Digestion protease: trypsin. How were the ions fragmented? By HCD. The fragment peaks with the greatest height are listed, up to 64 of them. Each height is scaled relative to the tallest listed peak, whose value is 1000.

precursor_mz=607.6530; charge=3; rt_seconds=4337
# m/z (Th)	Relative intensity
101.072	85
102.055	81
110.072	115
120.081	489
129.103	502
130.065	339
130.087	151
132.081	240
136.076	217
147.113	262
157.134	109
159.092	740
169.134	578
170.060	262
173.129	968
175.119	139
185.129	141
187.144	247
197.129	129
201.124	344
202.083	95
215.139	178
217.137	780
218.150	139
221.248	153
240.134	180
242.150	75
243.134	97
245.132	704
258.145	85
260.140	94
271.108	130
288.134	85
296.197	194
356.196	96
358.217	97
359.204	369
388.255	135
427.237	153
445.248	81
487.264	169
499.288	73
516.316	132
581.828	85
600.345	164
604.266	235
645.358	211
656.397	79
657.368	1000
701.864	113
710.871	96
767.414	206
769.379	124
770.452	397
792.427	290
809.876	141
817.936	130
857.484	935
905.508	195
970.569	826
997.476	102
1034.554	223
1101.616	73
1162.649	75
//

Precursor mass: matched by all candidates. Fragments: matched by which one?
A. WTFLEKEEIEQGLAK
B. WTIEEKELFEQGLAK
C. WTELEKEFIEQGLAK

Answer: B
Ion matches (b and y): 8 for A, 14 for B and 12 for C.

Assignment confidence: 99%
Interpreted peaks: imm W at 159.09; y(1)-H2O at 129.10; imm F at 120.08; y(2)-NH3 at 201.12; y(7) at 792.43; y(1) at 147.11; y(9) at 1034.55; y(6) at 645.36; y(13)^2 at 767.41; y(8) at 905.51; y(1)-NH3 at 130.09; y(2) at 218.15; y(4) at 388.26; y(5) at 516.32; y(14)^2 at 817.94; y(12)-H2O^2 at 701.86; y(12)^2 at 710.87; a(2) at 260.14; y(10)^2 at 581.83; b(2) at 288.13; imm Q at 101.07; imm E at 102.06; y(10) at 1162.65; internal GLA at 242.15; y(5)-NH3 at 499.29
Another precursor seems to contribute: LMLSLGLQPSR (2+), giving y(1) at 175.12; b(2) at 245.13; b(3) at 358.22; y(3) at 359.20; b(4) at 445.25; y(4) at 487.26; y(5) at 600.35; y(6) at 657.37; y(7) at 770.45; y(8) at 857.48; y(9) at 970.57; y(10) at 1101.62